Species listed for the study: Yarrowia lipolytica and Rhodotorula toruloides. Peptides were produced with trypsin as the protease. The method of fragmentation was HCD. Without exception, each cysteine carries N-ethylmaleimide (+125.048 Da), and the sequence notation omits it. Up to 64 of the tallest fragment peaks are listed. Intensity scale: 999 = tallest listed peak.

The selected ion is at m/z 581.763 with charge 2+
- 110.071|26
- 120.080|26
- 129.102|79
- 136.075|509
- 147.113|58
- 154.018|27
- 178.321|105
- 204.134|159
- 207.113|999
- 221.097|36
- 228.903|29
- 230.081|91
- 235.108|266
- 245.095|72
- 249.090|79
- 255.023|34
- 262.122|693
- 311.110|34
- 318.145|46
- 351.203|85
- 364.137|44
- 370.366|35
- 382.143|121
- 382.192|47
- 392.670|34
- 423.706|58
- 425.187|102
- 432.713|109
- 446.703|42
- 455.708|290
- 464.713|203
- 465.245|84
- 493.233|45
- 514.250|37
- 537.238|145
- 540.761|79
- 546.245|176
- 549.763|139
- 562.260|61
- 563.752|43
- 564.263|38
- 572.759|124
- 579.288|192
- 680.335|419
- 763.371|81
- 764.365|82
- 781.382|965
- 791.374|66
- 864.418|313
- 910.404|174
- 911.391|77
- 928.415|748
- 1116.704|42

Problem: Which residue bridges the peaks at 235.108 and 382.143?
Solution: Taking the difference yields 147.035, in agreement with methionine (M) with oxidation, residue mass 147.035.

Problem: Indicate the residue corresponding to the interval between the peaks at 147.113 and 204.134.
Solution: That is a gap of 57.021, so it matches glycine (G) (residue mass 57.021).

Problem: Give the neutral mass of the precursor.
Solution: Multiplying (m/z − 1.00728) by 2 gives a neutral mass of 1161.511 Da.

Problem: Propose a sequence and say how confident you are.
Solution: {"AYM(ox)TTNNFGK": "firm, 99%"}

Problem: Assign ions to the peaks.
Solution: 120.080 -> F immonium; 129.102 -> y1-H2O; 136.075 -> Y immonium; 147.113 -> y1; 204.134 -> y2; 207.113 -> a2; 221.097 -> int M(ox)T-CO; 235.108 -> b2; 249.090 -> int M(ox)T; 318.145 -> b3-CH4SO; 351.203 -> y3; 382.143 -> b3; 382.192 -> y7-H2O^2; 432.713 -> y8-CH4SO^2; 455.708 -> y8-H2O^2; 464.713 -> y8^2; 465.245 -> y4; 537.238 -> y9-H2O^2; 546.245 -> y9^2; 549.763 -> precursor-CH4SO^2; 562.260 -> y5-NH3; 572.759 -> precursor-H2O^2; 579.288 -> y5; 680.335 -> y6; 763.371 -> y7-H2O; 781.382 -> y7; 864.418 -> y8-CH4SO; 910.404 -> y8-H2O; 911.391 -> y8-NH3; 928.415 -> y8

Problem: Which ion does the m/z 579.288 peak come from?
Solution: Ion: y5. m/z: 579.288. Corresponds to the last 5 residues (NNFGK), charge 1+.

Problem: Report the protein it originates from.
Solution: FGENESH: predicted gene_6.66 protein (FGENESH: predicted gene_6.66, A0A0K3CEE3, Rhodotorula toruloides), residues 329 to 338 (shared; other genes: 2).

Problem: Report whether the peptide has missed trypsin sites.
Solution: Zero missed sites.